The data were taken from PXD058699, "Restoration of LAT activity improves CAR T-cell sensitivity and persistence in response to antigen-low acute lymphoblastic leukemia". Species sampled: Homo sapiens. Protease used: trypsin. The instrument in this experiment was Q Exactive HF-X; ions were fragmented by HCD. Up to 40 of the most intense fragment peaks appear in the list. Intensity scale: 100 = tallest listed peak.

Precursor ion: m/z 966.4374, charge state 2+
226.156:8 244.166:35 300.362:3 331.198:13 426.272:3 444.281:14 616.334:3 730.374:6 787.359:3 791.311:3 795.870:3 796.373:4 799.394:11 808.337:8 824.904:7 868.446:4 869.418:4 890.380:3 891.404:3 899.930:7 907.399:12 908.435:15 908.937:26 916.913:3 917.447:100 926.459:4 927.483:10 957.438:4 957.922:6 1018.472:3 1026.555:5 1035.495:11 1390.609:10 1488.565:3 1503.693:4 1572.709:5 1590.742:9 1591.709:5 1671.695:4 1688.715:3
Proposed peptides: {"ANGQENGHVKS[Phospho]NGDLSPK": 0.99}
Modifications: phosphorylation on S11; Formula: C75H123N26O32P; Theoretical neutral mass: 1930.8534 Da; Mass error: +3.5 ppm; Bonds covered: 8 of 17; Protein's organism: Homo sapiens; Neutral mass: 1930.860 Da; Order taken from the database: A1-H8, G13-D14, P17-K18
Interpreted peaks:
y2	244.166
y3	331.198
y4	444.281
y6	616.334
y7	730.374
b8	808.337
b9	907.399
b10	1035.495
b14	1488.565
b16	1688.715
y2-H2O	226.156
y4-H2O	426.272
y8-H3PO4	799.394
y9-H3PO4	927.483
y10-H3PO4	1026.555
y16-H3PO4^2	824.904
b8-NH3	791.311
b9-NH3	890.380
b10-NH3	1018.472
b14-H3PO4	1390.609
b15-H3PO4	1503.693
b16-H3PO4	1590.742
b16-NH3	1671.695
b16-H3PO4^2	795.870
precursor-H3PO4^2	917.447
precursor-H2O^2	957.438
precursor-NH3^2	957.922
b16-H3PO4^2 isotope	796.373